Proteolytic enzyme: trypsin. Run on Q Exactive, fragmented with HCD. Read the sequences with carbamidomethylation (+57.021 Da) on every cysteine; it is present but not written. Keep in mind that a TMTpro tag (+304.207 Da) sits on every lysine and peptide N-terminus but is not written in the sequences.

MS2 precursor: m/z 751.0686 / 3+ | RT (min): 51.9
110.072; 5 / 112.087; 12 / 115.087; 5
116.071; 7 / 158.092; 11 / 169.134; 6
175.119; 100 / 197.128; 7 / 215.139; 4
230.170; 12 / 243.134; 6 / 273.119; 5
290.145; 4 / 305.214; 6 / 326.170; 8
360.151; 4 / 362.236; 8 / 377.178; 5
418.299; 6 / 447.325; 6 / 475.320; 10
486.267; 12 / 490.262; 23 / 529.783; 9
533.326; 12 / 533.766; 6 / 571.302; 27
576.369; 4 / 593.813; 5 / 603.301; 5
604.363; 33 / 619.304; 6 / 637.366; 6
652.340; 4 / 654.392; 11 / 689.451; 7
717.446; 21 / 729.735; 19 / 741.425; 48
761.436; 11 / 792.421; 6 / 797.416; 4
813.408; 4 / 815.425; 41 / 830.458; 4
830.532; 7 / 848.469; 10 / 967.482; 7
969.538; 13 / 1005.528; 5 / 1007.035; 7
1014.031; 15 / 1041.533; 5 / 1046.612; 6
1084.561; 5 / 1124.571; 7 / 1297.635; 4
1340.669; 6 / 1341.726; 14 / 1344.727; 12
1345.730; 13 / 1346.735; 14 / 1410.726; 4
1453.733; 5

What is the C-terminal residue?
R, that is, arginine.

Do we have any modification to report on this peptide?
Yes, modified as follows: oxidation on M8.

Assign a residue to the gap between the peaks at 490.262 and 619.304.
Observed difference: 129.042. Matching residue: glutamate (E). Residue mass: 129.043.

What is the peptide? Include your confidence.
GIEILTDM(ox)SRPVELSDR, probability 99%

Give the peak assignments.
  175.119 y1
  290.145 y2
  377.178 y3
  490.262 y4
  619.304 y5
  815.425 y7
  486.267 y8^2
  529.783 y9^2
  603.301 y10^2
  362.236 b1
  475.320 b2
  604.363 b3
  717.446 b4
  830.532 b5
  1046.612 b7
  158.092 y1-17
  273.119 y2-17
  360.151 y3-17
  797.416 y7-18
  1041.533 y9-17
  571.302 y10-64^2
  447.325 a2
  576.369 a3
  689.451 a4
  729.735 prec-64^3
  169.134 PV-28 internal
  197.128 PV internal
  215.139 LT internal
  243.134 IE internal
  326.170 PVE internal
  112.087 imm R-17
  305.214 intact tag